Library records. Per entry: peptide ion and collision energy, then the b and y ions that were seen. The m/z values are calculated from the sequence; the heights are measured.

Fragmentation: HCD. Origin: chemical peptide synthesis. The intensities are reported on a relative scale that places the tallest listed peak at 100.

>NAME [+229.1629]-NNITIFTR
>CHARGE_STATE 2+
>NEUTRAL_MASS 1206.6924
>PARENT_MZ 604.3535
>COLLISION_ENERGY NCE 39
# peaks
{175.119, 100%} <y1>
{276.167, 13%} <y2>
{344.213, 30%} <b1>
{423.235, 13%} <y3>
{458.256, 52%} <b2>
{536.319, 9%} <y4>
{571.340, 40%} <b3>
{637.367, 17%} <y5>
{672.388, 76%} <b4>
{750.451, 10%} <y6>
{785.472, 44%} <b5>
{864.494, 13%} <y7>
{932.540, 14%} <b6>
//

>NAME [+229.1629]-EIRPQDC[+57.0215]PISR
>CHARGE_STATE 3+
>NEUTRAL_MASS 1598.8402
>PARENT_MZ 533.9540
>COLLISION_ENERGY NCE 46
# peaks
{175.119, 61%} <y1>
{236.648, 2%} <y4^2>
{262.151, 15%} <y2>
{314.703, 10%} <b3^2>
{359.213, 61%} <b1>
{363.229, 2%} <b4^2>
{375.235, 7%} <y3>
{427.258, 10%} <b5^2>
{472.297, 61%} <b2>
{484.772, 100%} <b6^2>
{486.732, 5%} <y8^2>
{564.787, 28%} <b7^2>
{613.313, 7%} <b8^2>
{621.325, 10%} <y10^2>
{628.398, 2%} <b3>
{632.318, 61%} <y5>
{713.372, 1%} <b10^2>
{725.451, 3%} <b4>
{747.345, 12%} <y6>
{875.404, 8%} <y7>
{968.536, 5%} <b6>
{972.457, 31%} <y8>
{1128.558, 1%} <y9>
{1225.620, 1%} <b8>
//

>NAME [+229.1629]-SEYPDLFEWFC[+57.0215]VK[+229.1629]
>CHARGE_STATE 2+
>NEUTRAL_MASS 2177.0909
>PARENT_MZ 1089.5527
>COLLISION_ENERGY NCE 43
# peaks
{317.202, 34%} <b1>
{376.276, 42%} <y1>
{446.245, 100%} <b2>
{475.344, 17%} <y2>
{609.308, 36%} <b3>
{635.375, 21%} <y3>
{706.361, 4%} <b4>
{782.443, 11%} <y4>
{821.388, 57%} <b5>
{934.472, 14%} <b6>
{968.523, 6%} <y5>
{1081.540, 7%} <b7>
{1097.565, 3%} <y6>
{1210.583, 8%} <b8>
//

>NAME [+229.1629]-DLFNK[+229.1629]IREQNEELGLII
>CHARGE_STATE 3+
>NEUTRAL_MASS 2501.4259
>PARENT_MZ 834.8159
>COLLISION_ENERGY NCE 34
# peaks
{132.102, 5%} <y1>
{245.186, 19%} <y2>
{345.197, 10%} <b1>
{458.281, 3%} <b2>
{538.829, 3%} <b5^2>
{595.371, 3%} <b6^2>
{605.350, 1%} <b3>
{673.421, 3%} <b7^2>
{719.393, 1%} <b4>
{737.943, 3%} <b8^2>
{801.972, 4%} <b9^2>
{858.994, 4%} <b10^2>
{923.515, 10%} <b11^2>
{988.036, 33%} <b12^2>
{1044.578, 17%} <b13^2>
{1073.089, 100%} <b14^2>
{1129.631, 28%} <b15^2>
//

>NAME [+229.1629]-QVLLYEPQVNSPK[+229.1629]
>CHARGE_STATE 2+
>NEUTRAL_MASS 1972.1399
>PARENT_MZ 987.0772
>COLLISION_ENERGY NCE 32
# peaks
{358.229, 48%} <b1>
{376.276, 10%} <y1>
{457.297, 55%} <b2>
{473.328, 76%} <y2>
{499.795, 3%} <y7^2>
{560.361, 25%} <y3>
{570.381, 71%} <b3>
{674.403, 31%} <y4>
{683.465, 73%} <b4>
{773.472, 15%} <y5>
{846.529, 45%} <b5>
{901.530, 4%} <y6>
{975.571, 87%} <b6>
{998.583, 100%} <y7>
{1072.624, 2%} <b7>
{1127.626, 25%} <y8>
{1200.683, 8%} <b8>
{1290.689, 32%} <y9>
{1299.751, 7%} <b9>
{1403.773, 17%} <y10>
{1413.794, 6%} <b10>
{1500.826, 7%} <b11>
{1516.857, 13%} <y11>
{1615.926, 6%} <y12>
//

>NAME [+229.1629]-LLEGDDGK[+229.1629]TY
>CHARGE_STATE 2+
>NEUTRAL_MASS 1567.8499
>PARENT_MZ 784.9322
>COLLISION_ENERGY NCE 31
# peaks
{343.254, 61%} <b1>
{456.338, 36%} <b2>
{585.381, 42%} <b3>
{640.387, 7%} <y3>
{642.402, 6%} <b4>
{643.871, 27%} <b8^2>
{694.395, 22%} <b9^2>
{697.408, 100%} <y4>
{757.429, 51%} <b5>
{812.435, 51%} <y5>
{872.456, 87%} <b6>
{927.462, 6%} <y6>
{929.478, 6%} <b7>
{984.484, 53%} <y7>
{1113.526, 40%} <y8>
{1226.610, 51%} <y9>
//

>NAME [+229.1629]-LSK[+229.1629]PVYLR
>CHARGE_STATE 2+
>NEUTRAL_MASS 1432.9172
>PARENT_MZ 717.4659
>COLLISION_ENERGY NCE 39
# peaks
{175.119, 100%} <y1>
{288.203, 9%} <y2>
{343.254, 43%} <b1>
{430.286, 19%} <b2>
{451.266, 10%} <y3>
{492.336, 27%} <b5^2>
{502.826, 4%} <y6^2>
{546.342, 11%} <y7^2>
{573.868, 52%} <b6^2>
{630.410, 45%} <b7^2>
{647.388, 35%} <y5>
{787.544, 27%} <b3>
{983.665, 12%} <b5>
{1004.645, 5%} <y6>
{1091.677, 37%} <y7>
{1146.729, 17%} <b6>
//

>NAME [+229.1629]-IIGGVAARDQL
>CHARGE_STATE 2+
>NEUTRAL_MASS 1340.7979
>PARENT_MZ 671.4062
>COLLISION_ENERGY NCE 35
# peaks
{260.160, 2%} <y2>
{343.254, 100%} <b1>
{375.187, 2%} <y3>
{456.338, 35%} <b2>
{484.316, 18%} <b8^2>
{513.360, 9%} <b3>
{531.289, 3%} <y4>
{541.830, 56%} <b9^2>
{570.381, 16%} <b4>
{602.326, 4%} <y5>
{605.859, 12%} <b10^2>
{669.450, 35%} <b5>
{673.363, 7%} <y6>
{740.487, 25%} <b6>
{772.431, 3%} <y7>
{811.524, 13%} <b7>
{829.453, 7%} <y8>
{886.474, 49%} <y9>
{999.558, 63%} <y10>
//

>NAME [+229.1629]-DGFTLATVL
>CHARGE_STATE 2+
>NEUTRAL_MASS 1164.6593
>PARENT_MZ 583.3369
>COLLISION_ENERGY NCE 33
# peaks
{132.102, 10%} <y1>
{231.170, 30%} <y2>
{345.197, 9%} <b1>
{549.287, 13%} <b3>
{650.335, 100%} <b4>
{763.419, 81%} <b5>
{834.456, 63%} <b6>
{935.504, 52%} <b7>
//

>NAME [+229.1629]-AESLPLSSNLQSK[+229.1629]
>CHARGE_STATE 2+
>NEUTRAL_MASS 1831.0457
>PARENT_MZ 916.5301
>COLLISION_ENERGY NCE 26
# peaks
{301.207, 14%} <b1>
{376.276, 15%} <y1>
{430.250, 28%} <b2>
{463.308, 21%} <y2>
{517.282, 34%} <b3>
{591.366, 14%} <y3>
{601.851, 9%} <y9^2>
{630.366, 100%} <b4>
{658.393, 2%} <y10^2>
{704.450, 7%} <y4>
{727.419, 4%} <b5>
{818.493, 7%} <y5>
{840.503, 14%} <b6>
{905.525, 11%} <y6>
{927.535, 7%} <b7>
{992.557, 16%} <y7>
{1014.567, 3%} <b8>
{1105.641, 4%} <y8>
{1128.610, 5%} <b9>
{1202.694, 86%} <y9>
{1241.694, 6%} <b10>
{1315.778, 7%} <y10>
{1369.752, 7%} <b11>
{1402.810, 11%} <y11>
{1456.785, 4%} <b12>
{1531.853, 6%} <y12>
//